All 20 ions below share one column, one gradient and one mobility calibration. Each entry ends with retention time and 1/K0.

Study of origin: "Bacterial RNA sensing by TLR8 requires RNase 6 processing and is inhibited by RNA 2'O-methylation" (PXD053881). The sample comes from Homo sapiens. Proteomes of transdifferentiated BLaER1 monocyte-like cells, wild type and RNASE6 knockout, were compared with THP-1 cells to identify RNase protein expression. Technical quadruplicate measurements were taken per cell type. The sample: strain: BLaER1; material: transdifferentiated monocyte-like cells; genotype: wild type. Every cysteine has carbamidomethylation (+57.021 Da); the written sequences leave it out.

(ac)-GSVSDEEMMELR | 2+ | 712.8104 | 50.9 min | 0.960
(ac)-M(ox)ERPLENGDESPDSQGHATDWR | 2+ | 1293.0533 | 79.3 min | 1.300
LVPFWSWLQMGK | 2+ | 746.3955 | 92.0 min | 0.992
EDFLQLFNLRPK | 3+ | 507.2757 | 84.4 min | 0.801
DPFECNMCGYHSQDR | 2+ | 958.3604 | 32.9 min | 1.112
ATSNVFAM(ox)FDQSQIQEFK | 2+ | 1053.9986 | 76.5 min | 1.188
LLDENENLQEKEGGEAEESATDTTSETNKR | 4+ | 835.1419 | 32.4 min | 1.015
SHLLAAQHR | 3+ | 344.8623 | 2.9 min | 0.703
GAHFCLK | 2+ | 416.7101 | 10.9 min | 0.769
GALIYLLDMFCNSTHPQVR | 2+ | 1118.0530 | 90.7 min | 1.319
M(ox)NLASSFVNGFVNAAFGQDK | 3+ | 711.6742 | 90.4 min | 0.945
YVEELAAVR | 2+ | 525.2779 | 30.0 min | 0.850
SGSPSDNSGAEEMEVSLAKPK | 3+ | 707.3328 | 36.6 min | 0.933
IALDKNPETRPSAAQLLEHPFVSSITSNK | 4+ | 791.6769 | 66.8 min | 1.016
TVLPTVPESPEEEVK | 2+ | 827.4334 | 55.6 min | 1.048
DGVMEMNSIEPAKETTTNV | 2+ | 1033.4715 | 61.0 min | 1.171
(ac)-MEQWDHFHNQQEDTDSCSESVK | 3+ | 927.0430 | 50.1 min | 0.976
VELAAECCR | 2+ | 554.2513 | 15.8 min | 0.865
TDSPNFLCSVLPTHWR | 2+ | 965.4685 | 80.1 min | 1.114
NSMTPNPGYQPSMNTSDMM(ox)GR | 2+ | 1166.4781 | 44.0 min | 1.193